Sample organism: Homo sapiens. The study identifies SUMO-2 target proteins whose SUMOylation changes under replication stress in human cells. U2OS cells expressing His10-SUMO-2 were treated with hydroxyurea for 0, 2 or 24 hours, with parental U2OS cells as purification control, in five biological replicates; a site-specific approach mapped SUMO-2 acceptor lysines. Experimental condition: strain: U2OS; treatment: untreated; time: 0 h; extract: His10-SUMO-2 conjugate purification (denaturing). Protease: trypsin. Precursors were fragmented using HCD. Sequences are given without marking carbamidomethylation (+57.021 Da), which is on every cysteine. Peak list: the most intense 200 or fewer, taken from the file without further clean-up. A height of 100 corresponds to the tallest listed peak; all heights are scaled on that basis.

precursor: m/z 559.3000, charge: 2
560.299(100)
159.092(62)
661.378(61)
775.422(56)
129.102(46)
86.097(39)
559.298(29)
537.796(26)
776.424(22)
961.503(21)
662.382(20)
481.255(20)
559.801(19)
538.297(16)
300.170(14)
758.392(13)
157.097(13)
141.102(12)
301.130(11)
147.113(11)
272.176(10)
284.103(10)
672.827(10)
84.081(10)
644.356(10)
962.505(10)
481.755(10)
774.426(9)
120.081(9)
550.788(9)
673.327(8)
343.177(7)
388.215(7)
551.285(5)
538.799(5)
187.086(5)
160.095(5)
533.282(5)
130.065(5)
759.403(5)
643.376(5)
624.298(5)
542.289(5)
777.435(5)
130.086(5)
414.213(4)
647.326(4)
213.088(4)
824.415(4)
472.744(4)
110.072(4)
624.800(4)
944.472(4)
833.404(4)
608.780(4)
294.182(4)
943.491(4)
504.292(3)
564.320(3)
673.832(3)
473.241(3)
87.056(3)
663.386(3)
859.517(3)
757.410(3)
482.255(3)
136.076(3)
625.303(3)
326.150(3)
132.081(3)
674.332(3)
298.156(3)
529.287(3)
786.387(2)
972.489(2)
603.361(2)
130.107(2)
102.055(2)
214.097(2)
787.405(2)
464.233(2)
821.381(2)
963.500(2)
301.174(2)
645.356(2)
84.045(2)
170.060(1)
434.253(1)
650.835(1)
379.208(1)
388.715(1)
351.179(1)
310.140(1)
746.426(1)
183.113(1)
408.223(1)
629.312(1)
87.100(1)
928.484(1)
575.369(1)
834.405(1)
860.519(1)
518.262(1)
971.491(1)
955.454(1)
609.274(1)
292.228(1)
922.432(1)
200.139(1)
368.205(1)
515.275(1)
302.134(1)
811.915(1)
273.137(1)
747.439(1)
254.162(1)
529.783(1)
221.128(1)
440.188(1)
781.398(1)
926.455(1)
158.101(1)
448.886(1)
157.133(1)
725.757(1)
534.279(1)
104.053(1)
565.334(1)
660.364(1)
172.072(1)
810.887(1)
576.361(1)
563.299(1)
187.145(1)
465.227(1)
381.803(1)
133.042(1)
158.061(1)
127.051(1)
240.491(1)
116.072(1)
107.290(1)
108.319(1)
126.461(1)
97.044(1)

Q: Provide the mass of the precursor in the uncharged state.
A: It is 1116.585 Da, since (m/z − 1.00728) × 2 gives that value.

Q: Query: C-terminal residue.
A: K (lysine).

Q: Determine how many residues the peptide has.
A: Residues: 8.

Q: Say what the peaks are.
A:
* 147.113 = y1 +K
* 294.182 = y2 +F
* 408.223 = y3 +N
* 564.320 = y4 +R
* 661.378 = y5 +P
* 775.422 = y6 +N
* 388.215 = y6++
* 961.503 = y7 +W
* 481.255 = y7++
* 157.097 = b1 +(carb)-L
* 343.177 = b2 +W
* 824.415 = b6
* 971.491 = b7 +F
* 130.086 = y1-NH3
* 644.356 = y5-NH3
* 758.392 = y6-NH3
* 944.472 = y7-NH3
* 472.744 = y7-NH3++
* 129.102 = a1
* 943.491 = a7
* 550.788 = precursor-NH3++
* 559.298 = precursor++
* 254.162 = internal PR
* 273.137 = internal WN-CO
* 301.130 = internal WN
* 368.205 = internal NPR
* 515.275 = internal PRNF
* 84.081 = imm K-NH3
* 86.097 = imm L/I
* 87.056 = imm N
* 120.081 = imm F
* 159.092 = imm W
* 87.100 = imm L/I 13C
* 130.107 = a1 13C
* 158.101 = b1 13C
* 160.095 = imm W 13C
* 302.134 = internal WN 13C
* 388.715 = y6++ 13C
* 473.241 = y7-NH3++ 13C
* 481.755 = y7++ 13C
* 482.255 = y7++ 13C2
* 551.285 = precursor-NH3++ 13C
* 559.801 = precursor++ 13C
* 645.356 = y5-NH3 13C
* 662.382 = y5 13C
* 663.386 = y5 13C2
* 776.424 = y6 13C
* 962.505 = y7 13C

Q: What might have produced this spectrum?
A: (carb)-LWNPRNFK [confident]

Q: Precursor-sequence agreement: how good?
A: Compared with the calculated m/z (559.2987), the error amounts to +2.3 ppm.

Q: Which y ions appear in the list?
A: y1, y2, y3, y4, y5, y6 and y7.

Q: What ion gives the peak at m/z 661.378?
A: m/z 661.378 is labelled y5, which refers to the last 5 residues (PRNFK), charge 1+.